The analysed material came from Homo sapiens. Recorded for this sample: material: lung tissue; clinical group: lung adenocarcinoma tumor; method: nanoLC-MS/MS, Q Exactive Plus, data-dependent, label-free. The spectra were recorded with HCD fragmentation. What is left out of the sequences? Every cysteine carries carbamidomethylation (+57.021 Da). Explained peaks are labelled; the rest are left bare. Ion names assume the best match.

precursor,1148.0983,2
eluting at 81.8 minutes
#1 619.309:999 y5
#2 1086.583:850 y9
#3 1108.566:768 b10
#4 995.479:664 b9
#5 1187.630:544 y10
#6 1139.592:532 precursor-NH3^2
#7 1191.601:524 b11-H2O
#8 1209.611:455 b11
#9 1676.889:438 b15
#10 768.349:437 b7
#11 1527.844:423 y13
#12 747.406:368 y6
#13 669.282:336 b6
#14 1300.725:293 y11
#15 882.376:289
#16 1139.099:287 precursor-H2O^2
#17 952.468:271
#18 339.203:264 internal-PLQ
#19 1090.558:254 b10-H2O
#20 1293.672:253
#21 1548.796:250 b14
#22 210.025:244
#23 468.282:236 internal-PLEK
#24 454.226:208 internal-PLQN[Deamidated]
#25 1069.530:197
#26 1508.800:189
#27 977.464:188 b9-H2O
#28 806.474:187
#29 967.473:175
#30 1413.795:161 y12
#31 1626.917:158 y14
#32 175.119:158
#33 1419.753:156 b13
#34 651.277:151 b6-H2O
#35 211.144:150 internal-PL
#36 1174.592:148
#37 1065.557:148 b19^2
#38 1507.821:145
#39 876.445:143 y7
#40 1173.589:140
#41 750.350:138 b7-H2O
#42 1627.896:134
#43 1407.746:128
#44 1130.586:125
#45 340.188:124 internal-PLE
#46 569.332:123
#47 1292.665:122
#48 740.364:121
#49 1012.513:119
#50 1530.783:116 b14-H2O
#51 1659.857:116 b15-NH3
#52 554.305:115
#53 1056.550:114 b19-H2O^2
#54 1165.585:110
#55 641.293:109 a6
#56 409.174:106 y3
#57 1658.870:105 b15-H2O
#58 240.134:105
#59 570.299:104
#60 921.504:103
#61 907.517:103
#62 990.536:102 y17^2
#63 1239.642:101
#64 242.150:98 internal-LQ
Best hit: ESVTDHVNLITPLEKPLQN[Deamidated]F, probable, 85% or ESVTDHVNLITPLEKPLQ[Deamidated]NF, unlikely, 15%
Positional isomers that this scan does not fully resolve.
Molecular formula: C103H163N25O34; Calculated monoisotopic mass: 2294.1794 Da; Error: +1.1 ppm; Cleavages seen: 12 of 19; Source protein: Serum amyloid P-component (APCS, P02743); Protein positions: 33-52; Measured neutral mass: 2294.182 Da; Order not shown by the fragments: E1-V3, T4-H6, P12-L13, P16-L17, Q18-N19